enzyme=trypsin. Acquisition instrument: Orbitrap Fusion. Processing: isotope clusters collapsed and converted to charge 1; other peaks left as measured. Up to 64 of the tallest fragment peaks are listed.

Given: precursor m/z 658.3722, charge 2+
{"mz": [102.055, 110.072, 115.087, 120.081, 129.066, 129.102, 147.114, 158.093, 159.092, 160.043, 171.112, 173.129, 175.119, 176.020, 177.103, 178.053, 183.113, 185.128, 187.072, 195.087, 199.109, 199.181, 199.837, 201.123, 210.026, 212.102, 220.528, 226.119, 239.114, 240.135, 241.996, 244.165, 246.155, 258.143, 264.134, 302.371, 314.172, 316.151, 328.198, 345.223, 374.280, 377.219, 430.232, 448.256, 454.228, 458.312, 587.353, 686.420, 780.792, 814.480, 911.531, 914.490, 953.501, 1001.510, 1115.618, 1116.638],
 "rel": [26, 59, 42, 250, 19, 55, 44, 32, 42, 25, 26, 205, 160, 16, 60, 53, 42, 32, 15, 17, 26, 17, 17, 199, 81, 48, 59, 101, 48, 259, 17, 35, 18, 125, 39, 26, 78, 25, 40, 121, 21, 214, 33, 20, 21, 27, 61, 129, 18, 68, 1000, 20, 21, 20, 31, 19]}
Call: LSGFPQVELVAR
Confidence: very high, 99%
Lower-ranked matches: none
Mods: none | Chemical formula: C60H98N16O17 | Precursor error: +0.2 ppm | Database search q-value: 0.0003 | Observed mass: 1314.730 Da | Residues the ladder does not order: L1-S2
Annotation: 102.055 (immonium E) | 120.081 (immonium F) | 158.093 (y1-17) | 171.112 (internal VA) | 173.129 (a2) | 175.119 (y1) | 183.113 (b2-18) | 201.123 (b2) | 226.119 (internal PQ) | 240.135 (b3-18) | 246.155 (y2) | 258.143 (b3) | 328.198 (y3-17) | 345.223 (y3) | 454.228 (internal PQVE) | 458.312 (y4) | 587.353 (y5) | 686.420 (y6) | 814.480 (y7) | 911.531 (y8) | 953.501 (b9-18) | 1115.618 (y10)